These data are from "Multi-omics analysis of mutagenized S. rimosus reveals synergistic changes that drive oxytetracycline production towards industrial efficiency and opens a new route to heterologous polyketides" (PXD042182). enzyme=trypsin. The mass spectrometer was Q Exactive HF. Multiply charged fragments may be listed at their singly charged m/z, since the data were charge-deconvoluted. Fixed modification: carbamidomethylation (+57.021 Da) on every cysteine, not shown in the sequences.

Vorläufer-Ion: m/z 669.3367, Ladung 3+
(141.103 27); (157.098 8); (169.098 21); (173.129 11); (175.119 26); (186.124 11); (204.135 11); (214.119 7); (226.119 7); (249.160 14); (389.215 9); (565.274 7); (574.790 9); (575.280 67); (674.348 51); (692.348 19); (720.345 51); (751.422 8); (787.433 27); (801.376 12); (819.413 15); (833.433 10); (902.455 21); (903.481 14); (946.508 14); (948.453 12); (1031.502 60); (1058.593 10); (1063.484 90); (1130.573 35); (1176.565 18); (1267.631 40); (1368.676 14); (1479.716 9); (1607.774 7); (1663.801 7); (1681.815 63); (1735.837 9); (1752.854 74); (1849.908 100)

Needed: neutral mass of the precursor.
Result 2004.988 Da; calc: (m/z − 1.00728) × 3.

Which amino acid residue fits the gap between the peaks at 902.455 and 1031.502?
The residue matching the gap of 129.047 is glutamate (E), residue mass 129.043.

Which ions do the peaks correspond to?
141.103  int(PA-CO)
157.098  b2
169.098  int(PA)
175.119  y1
226.119  int(PAG)
389.215  y3
575.280  y5
674.348  y6
787.433  y7
902.455  y8
1031.502  y9
1130.573  y10
1267.631  y11
1368.676  y12
1479.716  y13-NH3
1607.774  y14-NH3
1663.801  y15-H2O
1681.815  y15
1735.837  y16-NH3
1752.854  y16
1849.908  y17

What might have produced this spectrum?
- GVPAGQQTHVEDIVGEVDR: 99%

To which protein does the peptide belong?
Alpha/beta hydrolase family protein (SRIMR7_37690, A0ABY3ZDP5), residues 44 to 62.

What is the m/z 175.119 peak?
m/z 175.119, ion y1, the last residue (R), charge 1+.

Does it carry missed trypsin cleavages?
No missed sites.